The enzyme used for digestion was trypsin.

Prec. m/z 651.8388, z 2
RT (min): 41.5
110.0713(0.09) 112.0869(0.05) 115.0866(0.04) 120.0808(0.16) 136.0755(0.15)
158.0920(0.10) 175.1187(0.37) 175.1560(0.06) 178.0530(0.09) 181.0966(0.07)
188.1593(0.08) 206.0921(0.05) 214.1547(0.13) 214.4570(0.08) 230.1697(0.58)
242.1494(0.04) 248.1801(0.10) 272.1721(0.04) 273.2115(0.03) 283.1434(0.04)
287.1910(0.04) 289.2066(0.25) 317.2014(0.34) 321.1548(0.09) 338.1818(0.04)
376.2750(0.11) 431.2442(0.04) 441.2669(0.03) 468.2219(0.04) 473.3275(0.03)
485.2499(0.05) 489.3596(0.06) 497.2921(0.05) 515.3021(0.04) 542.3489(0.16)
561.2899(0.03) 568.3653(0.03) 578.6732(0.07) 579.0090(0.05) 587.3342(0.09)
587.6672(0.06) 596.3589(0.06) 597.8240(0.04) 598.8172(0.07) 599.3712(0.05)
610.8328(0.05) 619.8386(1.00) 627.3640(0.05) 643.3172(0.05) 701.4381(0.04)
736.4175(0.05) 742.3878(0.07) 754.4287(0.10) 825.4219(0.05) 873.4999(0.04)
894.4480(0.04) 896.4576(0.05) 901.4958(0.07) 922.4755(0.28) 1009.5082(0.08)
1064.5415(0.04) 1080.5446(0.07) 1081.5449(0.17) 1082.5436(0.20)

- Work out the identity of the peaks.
  immonium R-NH3 112.0869, immonium F 120.0808, immonium Y 136.0755, y1-NH3 158.0920, y1 175.1187, intact tag 230.1697, a1 289.2066, b1 317.2014, y2-NH3 321.1548, y2 338.1818, y3-NH3 468.2219, y3 485.2499, b3-CH4SO 497.2921, b3 561.2899, b4-CH4SO 596.3589, p-CH4SO^2 619.8386, y5 643.3172, y6 742.3878, b6-CH4SO 754.4287, y7-CH4SO 825.4219, b7-CH4SO 901.4958, y8-CH4SO 922.4755

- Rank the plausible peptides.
  1. [TMT6plex]-SPM[Oxidation]VGTFYR (confidence 99%)